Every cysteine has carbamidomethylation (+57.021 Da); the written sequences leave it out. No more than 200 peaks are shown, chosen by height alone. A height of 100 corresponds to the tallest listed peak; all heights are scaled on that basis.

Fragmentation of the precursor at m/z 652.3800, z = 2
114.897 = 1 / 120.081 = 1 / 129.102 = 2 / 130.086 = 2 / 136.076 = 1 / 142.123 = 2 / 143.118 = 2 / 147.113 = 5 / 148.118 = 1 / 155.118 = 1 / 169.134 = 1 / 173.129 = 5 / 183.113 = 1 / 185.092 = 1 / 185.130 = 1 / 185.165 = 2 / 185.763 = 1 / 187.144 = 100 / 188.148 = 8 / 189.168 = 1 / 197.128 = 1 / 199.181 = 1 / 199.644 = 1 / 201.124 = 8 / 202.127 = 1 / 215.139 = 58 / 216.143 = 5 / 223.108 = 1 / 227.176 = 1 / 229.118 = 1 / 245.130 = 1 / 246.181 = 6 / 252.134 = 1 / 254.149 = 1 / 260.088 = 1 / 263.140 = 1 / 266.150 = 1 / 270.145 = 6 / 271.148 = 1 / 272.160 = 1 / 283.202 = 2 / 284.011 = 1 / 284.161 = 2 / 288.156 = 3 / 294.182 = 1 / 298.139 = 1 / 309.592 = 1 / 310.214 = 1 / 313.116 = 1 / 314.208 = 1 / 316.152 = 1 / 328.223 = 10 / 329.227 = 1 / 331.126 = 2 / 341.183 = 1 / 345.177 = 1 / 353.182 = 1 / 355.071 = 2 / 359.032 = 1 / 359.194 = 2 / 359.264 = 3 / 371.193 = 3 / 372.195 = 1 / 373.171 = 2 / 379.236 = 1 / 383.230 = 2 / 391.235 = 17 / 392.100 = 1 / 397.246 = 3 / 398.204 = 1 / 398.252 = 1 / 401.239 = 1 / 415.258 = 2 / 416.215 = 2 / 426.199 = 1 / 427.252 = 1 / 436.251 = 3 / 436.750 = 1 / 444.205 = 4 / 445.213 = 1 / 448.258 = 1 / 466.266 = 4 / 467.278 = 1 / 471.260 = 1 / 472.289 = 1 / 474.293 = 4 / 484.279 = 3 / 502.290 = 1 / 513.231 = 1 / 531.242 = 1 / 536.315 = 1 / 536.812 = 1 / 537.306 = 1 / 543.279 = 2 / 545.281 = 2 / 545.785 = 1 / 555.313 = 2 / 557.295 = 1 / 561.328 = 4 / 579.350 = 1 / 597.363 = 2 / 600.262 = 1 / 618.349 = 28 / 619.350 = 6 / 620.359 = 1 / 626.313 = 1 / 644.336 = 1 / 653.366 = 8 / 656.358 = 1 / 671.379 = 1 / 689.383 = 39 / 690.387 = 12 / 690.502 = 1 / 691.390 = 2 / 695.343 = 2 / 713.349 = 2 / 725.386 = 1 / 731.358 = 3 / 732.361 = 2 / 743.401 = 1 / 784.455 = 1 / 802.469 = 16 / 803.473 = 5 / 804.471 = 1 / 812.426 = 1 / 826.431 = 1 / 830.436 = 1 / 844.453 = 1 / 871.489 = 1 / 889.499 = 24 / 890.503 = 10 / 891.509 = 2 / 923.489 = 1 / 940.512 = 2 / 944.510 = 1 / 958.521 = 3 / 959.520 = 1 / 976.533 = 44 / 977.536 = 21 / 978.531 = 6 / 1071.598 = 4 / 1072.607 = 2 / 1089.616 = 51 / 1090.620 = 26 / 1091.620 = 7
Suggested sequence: TILSSLAGSDIVK
Confidence: confident, 99%
PTMs: none
Calculated mass: 1302.7395 Da
Precursor mass error: +4.6 ppm
Bond coverage: 11 of 12
Organism: Homo sapiens
Measured neutral mass: 1302.745 Da
Order not shown by the fragments: T1-I2
What each peak is: 187.144 [a2], 215.139 [b2], 1089.616 [y11], 976.533 [y10], 689.383 [y7], 618.349 [y6], 1090.620 [y11 iso1], 889.499 [y9], 977.536 [y10 iso1], 802.469 [y8], 690.387 [y7 iso1], 890.503 [y9 iso1], 328.223 [b3], 188.148 [a2 iso1], 201.124 [int. LS], 1091.620 [y11 iso2], 619.350 [y6 iso1], 270.145 [int. LSS-H2O], 246.181 [y2], 978.531 [y10 iso2], 803.473 [y8 iso1], 216.143 [b2 iso1], 147.113 [y1], 173.129 [int. LS-CO], 561.328 [y5], 1071.598 [y11-H2O], 474.293 [y4], 359.264 [y3], 484.279 [b5-H2O], 397.246 [b4-H2O], 958.521 [y10-H2O], 288.156 [int. LSS], 436.251 [y9-H2O 2+], 373.171 [int. GSDI], 130.086 [y1-NH3], 691.390 [y7 iso2], 331.126 [int. AGSD], 415.258 [b4], 1072.607 [y11-H2O iso1], 891.509 [y9 iso2], 129.102 [y1-H2O], 359.194 [int. SSLA], 597.363 [b6-H2O], 310.214 [b3-H2O], 502.290 [b5], 329.227 [b3 iso1], 620.359 [y6 iso2], 227.176 [int. IL], 183.113 [int. LS-H2O], 436.750 [y9-H2O 2+ iso1], 959.520 [y10-H2O iso1], 197.128 [b2-H2O], 398.252 [b4-H2O iso1], 199.181 [int. IL-CO], 804.471 [y8 iso2], 671.379 [y7-H2O], 272.160 [int. SLA], 316.152 [int. SDI], 784.455 [y8-H2O], 260.088 [int. GSD], 871.489 [y9-H2O], 401.239 [int. ILSS], 271.148 [int. LSS-H2O iso1], 314.208 [int. ILS], 254.149 [int. SLA-H2O], 185.130 [int. LA], 298.139 [int. SDI-H2O], 229.118 [int. DI], 202.127 [int. LS iso1], 148.118 [y1 iso1]

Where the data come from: The biological source of the sample is Homo sapiens. Which fragmentation method? HCD.